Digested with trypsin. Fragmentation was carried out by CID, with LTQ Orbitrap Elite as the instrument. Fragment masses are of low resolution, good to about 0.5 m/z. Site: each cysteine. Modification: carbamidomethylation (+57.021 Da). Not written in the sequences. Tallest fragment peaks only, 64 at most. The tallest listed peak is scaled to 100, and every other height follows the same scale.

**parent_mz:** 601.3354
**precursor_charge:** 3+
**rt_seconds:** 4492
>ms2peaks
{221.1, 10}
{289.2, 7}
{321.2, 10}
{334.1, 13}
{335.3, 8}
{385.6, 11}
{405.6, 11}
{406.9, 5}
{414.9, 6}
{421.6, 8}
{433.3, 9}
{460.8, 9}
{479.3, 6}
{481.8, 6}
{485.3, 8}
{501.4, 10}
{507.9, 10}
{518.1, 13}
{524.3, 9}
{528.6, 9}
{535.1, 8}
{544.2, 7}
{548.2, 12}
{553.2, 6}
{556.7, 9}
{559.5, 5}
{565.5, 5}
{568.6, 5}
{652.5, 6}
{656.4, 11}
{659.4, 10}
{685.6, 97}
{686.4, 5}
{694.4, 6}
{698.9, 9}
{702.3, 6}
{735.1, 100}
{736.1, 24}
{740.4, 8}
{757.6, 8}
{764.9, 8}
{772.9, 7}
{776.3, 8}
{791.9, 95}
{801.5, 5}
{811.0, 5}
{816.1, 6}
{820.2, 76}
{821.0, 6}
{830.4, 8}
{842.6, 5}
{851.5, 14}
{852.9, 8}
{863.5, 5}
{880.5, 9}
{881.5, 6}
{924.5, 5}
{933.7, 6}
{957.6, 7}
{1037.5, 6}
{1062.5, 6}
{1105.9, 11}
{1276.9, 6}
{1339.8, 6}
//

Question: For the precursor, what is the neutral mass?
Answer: 1800.984 Da, obtained as 3 × (m/z − 1.00728).

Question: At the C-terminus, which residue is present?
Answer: Lysine (K)

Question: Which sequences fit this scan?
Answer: YGLVTYATYPKIWVK, probability 99%

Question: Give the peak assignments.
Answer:
  221.1 b2
  334.1 b3
  433.3 b4
  507.9 b9-H2O 2+
  518.1 y8 2+
  553.2 y9 2+
  565.5 b10 2+
  656.4 y5-NH3
  685.6 y11 2+
  735.1 y12 2+
  791.9 y13 2+
  811.0 y14-H2O 2+
  820.2 y14 2+
  851.5 b8-H2O
  933.7 y7

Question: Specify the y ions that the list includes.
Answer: y7, y8, y9, y11, y12, y13 and y14.

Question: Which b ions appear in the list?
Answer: b2, b3, b4 and b10.